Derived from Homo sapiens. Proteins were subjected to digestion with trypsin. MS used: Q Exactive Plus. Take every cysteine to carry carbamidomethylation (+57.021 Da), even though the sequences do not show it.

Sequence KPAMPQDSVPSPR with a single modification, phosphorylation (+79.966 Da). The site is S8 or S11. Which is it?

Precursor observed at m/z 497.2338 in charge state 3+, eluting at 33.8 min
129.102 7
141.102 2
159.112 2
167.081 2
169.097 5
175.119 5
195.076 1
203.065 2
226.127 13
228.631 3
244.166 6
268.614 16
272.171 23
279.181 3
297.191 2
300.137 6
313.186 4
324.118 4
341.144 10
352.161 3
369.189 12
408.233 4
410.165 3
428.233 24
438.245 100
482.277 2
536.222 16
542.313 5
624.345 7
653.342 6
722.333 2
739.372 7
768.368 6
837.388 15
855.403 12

KPAMPQDSVPS[Phospho]PR, modified at S11. With the modification on S11 there is a fit to y(4)^2+ at 268.614, y(4) at 536.222 and b(8) at 855.403; with it on S8 there is not.

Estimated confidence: 0.99
Fragment ions: 175.119 (y(1)), 272.171 (y(2)), 536.222 (y(4)), 268.614 (y(4)^2+), 297.191 (b(3)), 428.233 (b(4)), 653.342 (b(6)), 768.368 (b(7)), 855.403 (b(8)), 438.245 (y(4)-98), 624.345 (y(6)-98), 739.372 (y(7)-98), 279.181 (b(3)-18), 837.388 (b(8)-18), 141.102 (PA-28 internal), 169.097 (PA internal), 203.065 (DS internal), 300.137 (PAM internal), 341.144 (PQD internal)